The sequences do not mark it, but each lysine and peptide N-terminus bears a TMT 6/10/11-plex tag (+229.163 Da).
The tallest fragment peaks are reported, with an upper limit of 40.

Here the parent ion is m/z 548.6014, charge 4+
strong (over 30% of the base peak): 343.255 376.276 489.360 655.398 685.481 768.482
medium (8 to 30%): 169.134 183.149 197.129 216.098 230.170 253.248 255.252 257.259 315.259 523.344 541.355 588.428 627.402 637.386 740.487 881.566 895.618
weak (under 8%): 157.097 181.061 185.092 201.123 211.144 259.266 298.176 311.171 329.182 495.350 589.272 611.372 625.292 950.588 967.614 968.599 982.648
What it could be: {"LPTNILSQISPLPVLK": 0.99}
PTMs: only the fixed ones; Molecular formula: C97[13C]8H181N21[15N]2O26; Calculated mass: 2190.3757 Da; Error: +0.4 ppm; Bond coverage: 12 of 15; Measured neutral mass: 2190.376 Da; Order not shown by the fragments: P2-T3, Q8-I9, P11-L12
Assigned peaks:
376.276	y1
489.360	y2
588.428	y3
685.481	y4
895.618	y6
982.648	y7
343.255	b1
541.355	b3
655.398	b4
768.482	b5
881.566	b6
968.599	b7
523.344	b3-H2O
637.386	b4-H2O
950.588	b7-H2O
315.259	a1
627.402	a4
740.487	a5
157.097	int(SP-CO)
169.134	int(PV-CO)
183.149	int(PL-CO)
185.092	int(SP)
197.129	int(PV)
201.123	int(LS)
211.144	int(PL)
216.098	int(TN)
298.176	int(ISP)
311.171	int(TNI-H2O)
329.182	int(TNI)
230.170	intact tag

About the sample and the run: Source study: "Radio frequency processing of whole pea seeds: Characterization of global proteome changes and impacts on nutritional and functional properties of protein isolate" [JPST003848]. The biological material was derived from Lathyrus oleraceus subsp. oleraceus. Sample conditions: material: seed protein isolate. Protease: trypsin. MS/MS acquired on Q Exactive.